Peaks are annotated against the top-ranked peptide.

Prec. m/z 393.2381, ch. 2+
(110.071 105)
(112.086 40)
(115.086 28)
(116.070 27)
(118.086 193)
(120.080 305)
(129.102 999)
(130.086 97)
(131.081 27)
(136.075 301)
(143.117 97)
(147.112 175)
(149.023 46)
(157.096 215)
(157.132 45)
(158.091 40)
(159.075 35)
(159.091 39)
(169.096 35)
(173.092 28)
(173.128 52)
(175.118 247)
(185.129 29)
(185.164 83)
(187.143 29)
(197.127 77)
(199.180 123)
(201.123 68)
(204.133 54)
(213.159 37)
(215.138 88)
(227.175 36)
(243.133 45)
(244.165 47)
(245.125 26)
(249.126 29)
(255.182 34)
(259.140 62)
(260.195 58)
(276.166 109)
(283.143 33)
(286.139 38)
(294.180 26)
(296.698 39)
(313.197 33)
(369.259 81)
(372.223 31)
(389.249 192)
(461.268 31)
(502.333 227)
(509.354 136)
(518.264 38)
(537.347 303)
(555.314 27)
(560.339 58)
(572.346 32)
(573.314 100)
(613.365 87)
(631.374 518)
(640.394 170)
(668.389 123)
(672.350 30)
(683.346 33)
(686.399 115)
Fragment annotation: 112.09 is R-NH3 immonium, 118.09 is y1, 185.16 is a2, 213.16 is b2, 249.13 is y2, 369.26 is b3, 509.35 is a5, 537.35 is b5, 573.31 is y5, 640.39 is a6, 668.39 is b6, 686.40 is y6
Peptide call: VLRPAMV
Conf.: fairly confident, 95%
Matched intensity: 21%; Neutral mass: 784.462 Da; Cleavage: one end was not made by the enzyme; Order not shown by the fragments: P4-A5

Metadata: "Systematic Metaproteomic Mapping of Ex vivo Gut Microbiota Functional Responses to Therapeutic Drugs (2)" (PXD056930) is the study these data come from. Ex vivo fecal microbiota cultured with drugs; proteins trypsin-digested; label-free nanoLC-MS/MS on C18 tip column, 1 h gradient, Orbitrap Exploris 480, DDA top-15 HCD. Conditions of this sample: organism: human gut metagenome; material: feces (ex vivo cultured gut microbiota). The proteins had been digested by trypsin. The instrument was Orbitrap Exploris 480, and the fragmentation method was HCD.